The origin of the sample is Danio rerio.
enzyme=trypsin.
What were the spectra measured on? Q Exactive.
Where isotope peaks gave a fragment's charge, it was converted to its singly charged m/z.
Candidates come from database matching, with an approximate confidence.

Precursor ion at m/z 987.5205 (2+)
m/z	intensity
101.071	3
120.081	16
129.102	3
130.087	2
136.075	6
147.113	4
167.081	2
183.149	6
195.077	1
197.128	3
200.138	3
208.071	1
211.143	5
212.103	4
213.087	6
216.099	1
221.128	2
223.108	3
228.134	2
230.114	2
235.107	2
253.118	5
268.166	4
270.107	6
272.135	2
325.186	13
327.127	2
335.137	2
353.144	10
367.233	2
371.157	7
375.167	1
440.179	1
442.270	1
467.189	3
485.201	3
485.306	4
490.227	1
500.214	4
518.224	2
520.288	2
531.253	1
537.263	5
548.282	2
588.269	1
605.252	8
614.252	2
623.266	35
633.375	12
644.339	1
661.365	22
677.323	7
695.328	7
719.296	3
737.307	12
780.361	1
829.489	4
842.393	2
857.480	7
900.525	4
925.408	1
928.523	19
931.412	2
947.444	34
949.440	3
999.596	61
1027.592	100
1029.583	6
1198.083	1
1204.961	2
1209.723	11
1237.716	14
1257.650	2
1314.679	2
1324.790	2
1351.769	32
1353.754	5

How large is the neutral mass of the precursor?
1973.026 Da, found by subtracting 1.00728 from the m/z and multiplying the difference by 2.

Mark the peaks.
F immonium (120.081); Y immonium (136.075); int LP-28 (183.149); int PV (197.128); int IN-28 (200.138); int LP (211.143); int NP (212.103); int PD (213.087); int IN (228.134); y2-18 (235.107); y2 (253.118); int PVA (268.166); int PDG (270.107); b2 (272.135); int PIN (325.186); int NPD (327.127); int PVAV (367.233); int PDGT (371.157); int PDGTF (518.224); a4 (520.288); b4-17 (531.253); int PINPD (537.263); b4 (548.282); y6-18 (605.252); y6 (623.266); a5 (633.375); b5-17 (644.339); b5 (661.365); y7-18 (719.296); y7 (737.307); a7 (829.489); b7 (857.480); a8 (900.525); b8 (928.523); y9 (947.444); a9 (999.596); b9 (1027.592); b12 (1351.769)

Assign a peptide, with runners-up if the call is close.
RDIYLPVAVPINPDGTFS (0.99)

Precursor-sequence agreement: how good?
The calculated m/z comes out at 987.5202, for an error of +0.3 ppm.

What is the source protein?
Vitellogenin 1 (vtg1, Q1LWN2), residues 1327 to 1344; number of other genes with the same peptide: 1.

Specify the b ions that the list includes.
b2, b4, b5, b7, b8, b9 and b12.

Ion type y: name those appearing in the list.
y2, y6, y7 and y9.